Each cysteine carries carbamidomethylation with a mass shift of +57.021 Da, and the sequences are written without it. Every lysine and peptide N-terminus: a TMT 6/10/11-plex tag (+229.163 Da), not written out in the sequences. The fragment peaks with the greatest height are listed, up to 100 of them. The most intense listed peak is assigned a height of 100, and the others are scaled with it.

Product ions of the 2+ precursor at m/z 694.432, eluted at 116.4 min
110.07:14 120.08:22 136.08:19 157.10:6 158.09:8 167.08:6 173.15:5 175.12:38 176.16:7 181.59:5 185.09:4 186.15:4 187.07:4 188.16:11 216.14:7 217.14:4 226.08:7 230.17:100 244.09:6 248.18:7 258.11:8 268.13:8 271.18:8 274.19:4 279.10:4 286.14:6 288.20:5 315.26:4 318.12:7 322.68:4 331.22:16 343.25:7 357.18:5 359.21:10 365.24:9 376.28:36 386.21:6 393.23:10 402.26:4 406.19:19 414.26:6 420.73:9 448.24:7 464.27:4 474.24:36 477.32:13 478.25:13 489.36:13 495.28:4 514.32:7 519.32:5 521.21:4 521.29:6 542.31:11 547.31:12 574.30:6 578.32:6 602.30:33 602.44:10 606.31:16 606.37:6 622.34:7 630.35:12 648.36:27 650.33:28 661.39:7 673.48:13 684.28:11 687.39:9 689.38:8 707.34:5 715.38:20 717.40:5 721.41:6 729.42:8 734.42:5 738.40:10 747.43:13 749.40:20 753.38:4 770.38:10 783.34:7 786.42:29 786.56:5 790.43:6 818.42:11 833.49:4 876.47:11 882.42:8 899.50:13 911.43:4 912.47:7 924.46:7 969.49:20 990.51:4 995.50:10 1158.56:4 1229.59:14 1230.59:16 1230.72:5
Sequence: EDQIALLK 0.99
PTMs: only the fixed ones | Explained intensity: 32% | Cleavages seen: 7 of 7 | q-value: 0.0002 | Observed mass: 1386.849 Da | Order not shown by the fragments: none
Fragment ions:
376.28  y(1)
489.36  y(2)
602.44  y(3)
673.48  y(4)
786.56  y(5)
359.21  b(1)
474.24  b(2)
602.30  b(3)
715.38  b(4)
786.42  b(5)
899.50  b(6)
331.22  a(1)
574.30  a(3)
687.39  a(4)
357.18  internal DQI
230.17  cleaved tag

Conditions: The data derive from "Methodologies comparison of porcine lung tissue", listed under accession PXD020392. Species: Sus scrofa domesticus. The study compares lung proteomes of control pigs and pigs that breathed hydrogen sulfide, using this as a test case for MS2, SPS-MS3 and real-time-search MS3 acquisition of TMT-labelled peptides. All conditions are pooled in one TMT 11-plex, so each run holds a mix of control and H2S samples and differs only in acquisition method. Experimental condition: material: lung tissue; tmt mix: control and hydrogen sulfide inhalation lung samples; fraction: fraction 4. The protein sample was treated with trypsin for digestion. Acquired on Orbitrap Fusion Lumos with HCD.